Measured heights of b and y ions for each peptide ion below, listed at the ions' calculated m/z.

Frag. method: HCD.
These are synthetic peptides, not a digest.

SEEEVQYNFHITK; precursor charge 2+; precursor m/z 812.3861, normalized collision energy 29
147.113 160 [y1]
217.082 999 [b2]
248.160 410 [y2]
346.124 589 [b3]
361.245 210 [y3]
475.167 769 [b4]
498.303 330 [y4]
525.772 30 [y8++]
574.235 180 [b5]
639.828 30 [y10++]
645.372 160 [y5]
702.294 50 [b6]
704.349 90 [y11++]
759.415 310 [y6]
768.870 20 [y12++]
865.357 30 [b7]
922.478 589 [y7]
1050.537 589 [y8]
1126.469 30 [b9]
1149.605 370 [y9]
1263.528 60 [b10]
1278.648 140 [y10]
1376.612 50 [b11]
1407.690 110 [y11]
1477.659 20 [b12]

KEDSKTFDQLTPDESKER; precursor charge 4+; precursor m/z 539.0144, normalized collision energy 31
175.119 154 [y1]
260.148 384 [y4++]
304.162 154 [y2]
324.669 154 [y5++]
345.177 26 [b6++]
373.172 77 [b3]
382.183 26 [y6++]
418.711 51 [b7++]
430.709 999 [y7++]
431.882 51 [b11+++]
460.204 51 [b4]
476.225 179 [b8++]
481.233 307 [y8++]
519.289 307 [y4]
537.775 102 [y9++]
540.254 154 [b9++]
588.299 179 [b5]
594.295 77 [y15+++]
596.796 102 [b10++]
601.804 77 [y10++]
632.638 77 [y16+++]
647.320 128 [b11++]
648.331 256 [y5]
659.318 102 [y11++]
660.313 26 [b17+++]
675.652 128 [y17+++]
689.346 51 [b6]
732.852 51 [y12++]
753.360 77 [b13++]
763.358 154 [y6]
783.376 51 [y13++]
860.411 692 [y7]
961.458 102 [y8]

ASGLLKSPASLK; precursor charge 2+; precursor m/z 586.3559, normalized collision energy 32
147.113 509 [y1]
159.076 140 [b2]
216.098 340 [b3]
260.197 220 [y2]
329.182 549 [b4]
347.229 190 [y3]
365.727 60 [y7++]
418.266 30 [y4]
422.269 130 [y8++]
442.266 210 [b5]
456.761 30 [b10++]
478.811 110 [y9++]
507.321 529 [y10++]
515.319 519 [y5]
550.837 539 [y11++]
570.361 70 [b6]
602.351 959 [y6]
657.393 220 [b7]
730.446 999 [y7]
754.446 50 [b8]
825.483 130 [b9]
843.530 819 [y8]
912.515 210 [b10]
956.614 50 [y9]
1013.635 150 [y10]
1025.599 120 [b11]
1100.667 30 [y11]

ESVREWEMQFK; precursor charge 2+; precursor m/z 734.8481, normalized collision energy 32
147.113 500 [y1]
294.181 820 [y2]
422.240 143 [y3]
458.712 71 [b7++]
472.251 71 [b4]
524.232 71 [b8++]
553.280 285 [y4]
670.327 143 [y10++]
682.323 71 [y5]
787.373 178 [b6]
868.402 71 [y6]
916.416 820 [b7]
1047.456 714 [b8]
1175.515 999 [b9]
1322.583 214 [b10]

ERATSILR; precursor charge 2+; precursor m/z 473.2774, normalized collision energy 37
175.119 999 [y1]
286.151 140 [b2]
288.203 120 [y2]
357.188 20 [b3]
401.287 100 [y3]
408.756 669 [y7++]
458.236 20 [b4]
488.319 330 [y4]
545.268 390 [b5]
589.367 370 [y5]
658.352 549 [b6]
660.404 759 [y6]
771.436 160 [b7]

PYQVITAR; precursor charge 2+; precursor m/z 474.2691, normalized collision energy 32
175.119 110 [y1]
246.156 40 [y2]
261.123 280 [b2]
347.204 120 [y3]
389.182 250 [b3]
460.288 320 [y4]
488.250 40 [b4]
559.356 549 [y5]
687.415 999 [y6]
702.382 30 [b6]
850.478 589 [y7]